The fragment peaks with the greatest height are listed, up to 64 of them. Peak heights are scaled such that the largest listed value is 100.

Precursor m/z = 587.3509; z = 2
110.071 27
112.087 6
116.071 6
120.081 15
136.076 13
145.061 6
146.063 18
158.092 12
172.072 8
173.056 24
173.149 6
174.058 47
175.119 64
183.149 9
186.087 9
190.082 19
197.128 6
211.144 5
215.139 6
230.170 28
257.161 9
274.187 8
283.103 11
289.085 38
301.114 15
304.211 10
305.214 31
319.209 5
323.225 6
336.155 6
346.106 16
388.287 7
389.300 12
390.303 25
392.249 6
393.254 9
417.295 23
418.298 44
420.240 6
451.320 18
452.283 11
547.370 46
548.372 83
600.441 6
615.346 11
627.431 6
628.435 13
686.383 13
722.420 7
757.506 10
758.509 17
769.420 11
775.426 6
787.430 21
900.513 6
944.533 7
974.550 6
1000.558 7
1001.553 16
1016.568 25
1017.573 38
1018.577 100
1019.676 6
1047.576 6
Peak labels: 175.12 = y1 +R | 274.19 = y2 +V | 722.42 = y6 | 452.28 = b1 +(tmtpro)-F | 615.35 = b2 +Y | 686.38 = b3 +A | 787.43 = b4 +T | 900.51 = b5 +L | 158.09 = y1-NH3 | 257.16 = y2-NH3 | 769.42 = b4-H2O | 112.09 = imm R-NH3 | 120.08 = imm F | 136.08 = imm Y | 305.21 = tag ion
Match: (tmtpro)-FYATLVR (confidence 0.99)
Modified residues: a TMTpro tag on the N-terminus | Formula: C50[13C]7H89N11[15N]2O13 | Monoisotopic mass: 1172.6878 Da | Mass error: -0.5 ppm | Intensity explained: 21% | Cleavages seen: 6 of 6 | Source protein: AT-rich interactive domain-containing protein 1B (ARID1B, Q8NFD5) | Residues: 2181-2187 | Neutral mass: 1172.687 Da

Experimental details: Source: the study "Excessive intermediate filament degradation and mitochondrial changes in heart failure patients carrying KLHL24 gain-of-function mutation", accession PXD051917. Species: Homo sapiens. Protein cleavage by trypsin. Note that the data were acquired on Orbitrap Exploris 480 with HCD fragmentation.